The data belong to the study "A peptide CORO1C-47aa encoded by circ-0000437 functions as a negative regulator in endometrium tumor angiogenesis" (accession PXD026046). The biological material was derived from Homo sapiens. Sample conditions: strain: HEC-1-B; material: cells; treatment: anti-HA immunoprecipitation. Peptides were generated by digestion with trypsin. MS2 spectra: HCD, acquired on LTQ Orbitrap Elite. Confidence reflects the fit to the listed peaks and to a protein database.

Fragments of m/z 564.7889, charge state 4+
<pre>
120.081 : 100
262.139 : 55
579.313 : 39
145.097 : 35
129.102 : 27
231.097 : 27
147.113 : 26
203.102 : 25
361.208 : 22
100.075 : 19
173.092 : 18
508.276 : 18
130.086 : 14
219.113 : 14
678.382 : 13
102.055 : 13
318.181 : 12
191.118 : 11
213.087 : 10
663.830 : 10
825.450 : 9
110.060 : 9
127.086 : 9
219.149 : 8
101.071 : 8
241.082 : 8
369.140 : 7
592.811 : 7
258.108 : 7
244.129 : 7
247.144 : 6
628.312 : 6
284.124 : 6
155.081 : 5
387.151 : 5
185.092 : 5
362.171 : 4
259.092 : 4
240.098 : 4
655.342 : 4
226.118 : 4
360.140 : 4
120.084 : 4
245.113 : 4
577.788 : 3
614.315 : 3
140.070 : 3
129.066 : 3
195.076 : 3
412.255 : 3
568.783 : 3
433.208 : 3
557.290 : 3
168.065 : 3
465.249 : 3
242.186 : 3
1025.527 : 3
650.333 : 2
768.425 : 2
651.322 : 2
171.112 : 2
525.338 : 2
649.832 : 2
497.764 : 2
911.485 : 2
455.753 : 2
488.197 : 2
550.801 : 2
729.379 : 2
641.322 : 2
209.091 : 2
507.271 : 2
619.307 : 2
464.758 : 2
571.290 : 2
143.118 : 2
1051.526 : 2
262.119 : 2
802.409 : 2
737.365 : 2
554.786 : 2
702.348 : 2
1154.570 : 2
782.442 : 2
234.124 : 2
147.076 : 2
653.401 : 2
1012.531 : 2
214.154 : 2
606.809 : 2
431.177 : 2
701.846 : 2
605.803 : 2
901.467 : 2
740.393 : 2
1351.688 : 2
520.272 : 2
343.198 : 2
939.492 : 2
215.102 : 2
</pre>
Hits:
* ATEEQLKTVM(+57.02)ENFVAFVDK, probability 0.25
* ATEEQLKTVME(+57.02)NFVAFVDK, probability 0.25
* ATEE(+57.02)QLKTVMENFVAFVDK, probability 0.10
The fragments leave the site open.
Observed mass: 2255.126 Da
Assignments for the first candidate: [(120.081, "immonium F"), (262.139, "y2"), (579.313, "y5"), (145.097, "a2"), (129.102, "y1-H2O"), (231.097, "internal TE"), (147.113, "y1"), (203.102, "internal TE-CO"), (361.208, "y3"), (173.092, "b2"), (508.276, "y4"), (130.086, "y1-NH3"), (219.113, "internal AF"), (678.382, "y6"), (102.055, "immonium E"), (318.181, "internal FVA"), (191.118, "internal AF-CO"), (213.087, "internal TE-H2O"), (825.450, "y7"), (219.149, "internal FV-CO"), (101.071, "immonium Q"), (241.082, "internal EE-H2O"), (369.140, "internal EEQ-H2O"), (258.108, "internal EQ"), (244.129, "y2-H2O"), (247.144, "internal FV"), (284.124, "b3-H2O"), (155.081, "b2-H2O"), (387.151, "internal EEQ"), (362.171, "internal FVD"), (259.092, "internal EE"), (240.098, "internal EQ-H2O"), (360.140, "internal TEE"), (245.113, "y2-NH3"), (433.208, "internal AFVD"), (465.249, "internal FVAF"), (242.186, "internal LK"), (171.112, "internal VA"), (488.197, "internal TEEQ"), (143.118, "internal VA-CO"), (262.119, "internal NF"), (234.124, "internal NF-CO"), (431.177, "b4"), (901.467, "b8"), (343.198, "y3-H2O"), (939.492, "y8"), (215.102, "internal VD")]